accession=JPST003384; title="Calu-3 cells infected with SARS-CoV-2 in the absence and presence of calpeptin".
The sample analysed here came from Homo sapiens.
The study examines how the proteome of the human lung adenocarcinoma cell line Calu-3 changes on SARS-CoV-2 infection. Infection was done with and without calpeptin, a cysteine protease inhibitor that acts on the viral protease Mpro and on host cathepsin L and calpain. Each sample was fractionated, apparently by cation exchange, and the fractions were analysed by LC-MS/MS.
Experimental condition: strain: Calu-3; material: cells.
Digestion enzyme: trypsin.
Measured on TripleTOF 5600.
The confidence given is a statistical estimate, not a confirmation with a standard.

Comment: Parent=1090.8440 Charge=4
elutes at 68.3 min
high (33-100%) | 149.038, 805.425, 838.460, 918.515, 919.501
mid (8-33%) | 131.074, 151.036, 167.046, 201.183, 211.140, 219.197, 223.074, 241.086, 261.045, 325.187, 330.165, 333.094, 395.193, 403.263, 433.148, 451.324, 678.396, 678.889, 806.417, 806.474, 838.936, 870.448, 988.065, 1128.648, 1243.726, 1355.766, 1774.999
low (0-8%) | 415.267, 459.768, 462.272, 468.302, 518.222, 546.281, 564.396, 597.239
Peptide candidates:
  (itraq8)-VGSAADIPINISETDLSLLTATVVPPSGREEPC(mmts)LLK(itraq8): tentative, 60%
  anything else: tentative, 40%
Precursor neutral mass: 4359.347 Da
Annotated peaks: 325.187 is int(PIN), 330.165 is int(ISE), 451.324 is y1, 462.272 is y5^2, 564.396 is y2, 805.425 is b6, 838.460 is y12^2, 918.515 is b7, 1128.648 is b9, 1355.766 is b11